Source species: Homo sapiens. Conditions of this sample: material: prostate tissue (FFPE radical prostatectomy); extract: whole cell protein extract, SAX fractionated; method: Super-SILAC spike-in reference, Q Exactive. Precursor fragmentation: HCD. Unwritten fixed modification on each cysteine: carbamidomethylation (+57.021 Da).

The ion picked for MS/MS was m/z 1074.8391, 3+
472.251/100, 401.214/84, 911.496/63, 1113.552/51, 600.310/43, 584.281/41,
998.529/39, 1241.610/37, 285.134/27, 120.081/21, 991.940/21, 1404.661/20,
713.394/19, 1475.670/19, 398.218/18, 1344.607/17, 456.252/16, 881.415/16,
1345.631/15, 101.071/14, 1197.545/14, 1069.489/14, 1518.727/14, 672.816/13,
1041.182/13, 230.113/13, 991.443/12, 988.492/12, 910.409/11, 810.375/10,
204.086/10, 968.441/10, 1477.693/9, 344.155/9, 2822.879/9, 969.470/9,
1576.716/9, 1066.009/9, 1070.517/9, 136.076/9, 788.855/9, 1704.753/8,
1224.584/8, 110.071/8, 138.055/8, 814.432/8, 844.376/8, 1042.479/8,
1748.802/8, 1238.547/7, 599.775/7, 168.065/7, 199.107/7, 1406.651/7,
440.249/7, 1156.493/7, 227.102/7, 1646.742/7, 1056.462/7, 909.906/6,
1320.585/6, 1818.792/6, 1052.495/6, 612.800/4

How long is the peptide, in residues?
28 amino acid residues.

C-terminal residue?
The residue is glutamate (E).

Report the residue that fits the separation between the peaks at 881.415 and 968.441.
Subtraction gives 87.026, which matches the residue mass of serine (S) (87.032).

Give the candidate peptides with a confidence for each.
FHLGEPEASTQFMTQNYQDSPTLQAPRE, firm, 99%

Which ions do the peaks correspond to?
401.214: y3, 472.251: y4, 600.310: y5, 713.394: y6, 814.432: y7, 911.496: y8, 456.252: y8^2, 998.529: y9, 1113.552: y10, 1241.610: y11, 1404.661: y12, 1518.727: y13, 285.134: b2, 398.218: b3, 584.281: b5, 810.375: b7, 881.415: b8, 968.441: b9, 1069.489: b10, 1197.545: b11, 1344.607: b12, 672.816: b12^2, 1475.670: b13, 1576.716: b14, 788.855: b14^2, 1704.753: b15, 1818.792: b16, 909.906: b16^2, 991.443: b17^2, 1156.493: b20^2, 1224.584: y11-NH3, 612.800: y11-NH3^2, 844.376: b15-NH3^2, 199.107: internal PT, 227.102: internal EP, 230.113: internal TQ, 344.155: internal TQN, 440.249: internal PTLQ, 101.071: immonium Q, 110.071: immonium H, 120.081: immonium F, 136.076: immonium Y, 910.409: b16^2+i, 991.940: b17^2+i

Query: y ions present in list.
y3, y4, y5, y6, y7, y8, y9, y10, y11, y12 and y13.

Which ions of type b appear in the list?
b2, b3, b5, b7, b8, b9, b10, b11, b12, b13, b14, b15, b16, b17 and b20.

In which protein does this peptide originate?
Phosphatidylethanolamine-binding protein 4 (PEBP4, Q96S96), residues 184 to 211.

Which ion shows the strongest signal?
m/z: 472.251 | Ion: y4 | Description: the last 4 residues (APRE), charge 1+